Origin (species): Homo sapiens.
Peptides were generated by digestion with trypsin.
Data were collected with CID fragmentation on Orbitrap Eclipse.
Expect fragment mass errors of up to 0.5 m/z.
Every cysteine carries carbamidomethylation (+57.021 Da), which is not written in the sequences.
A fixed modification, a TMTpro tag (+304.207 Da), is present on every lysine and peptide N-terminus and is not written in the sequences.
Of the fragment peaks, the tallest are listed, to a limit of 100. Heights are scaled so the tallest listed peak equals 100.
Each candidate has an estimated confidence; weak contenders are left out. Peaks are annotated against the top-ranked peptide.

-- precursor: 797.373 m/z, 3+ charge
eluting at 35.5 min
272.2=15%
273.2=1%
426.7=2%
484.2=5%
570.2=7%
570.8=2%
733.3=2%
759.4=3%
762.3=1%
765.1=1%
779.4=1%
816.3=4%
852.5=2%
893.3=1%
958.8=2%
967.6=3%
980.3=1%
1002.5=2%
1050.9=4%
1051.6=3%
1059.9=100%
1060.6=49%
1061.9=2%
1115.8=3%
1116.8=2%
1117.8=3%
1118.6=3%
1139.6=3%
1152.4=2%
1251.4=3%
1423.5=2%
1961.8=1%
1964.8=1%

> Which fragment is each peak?
272.2 -> y2, 426.7 -> b2^2+, 484.2 -> b3^2+, 570.2 -> b5^2+, 852.5 -> b2, 958.8 -> b13^2+, 967.6 -> b3, 1050.9 -> b15-18^2+, 1059.9 -> b15^2+, 1139.6 -> b5, 1251.4 -> y12, 1423.5 -> y14

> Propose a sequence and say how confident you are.
KDDGDSMCGGPGMSDPR
Conf.: confident

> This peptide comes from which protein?
CLIP-associating protein 2 (CLASP2, O75122), residues 969 to 985.

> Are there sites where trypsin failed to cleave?
1 found, after K1.

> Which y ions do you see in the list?
y2, y12 and y14.

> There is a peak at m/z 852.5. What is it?
The signal at m/z 852.5 corresponds to b2, namely the first 2 residues (KD), charge 1+.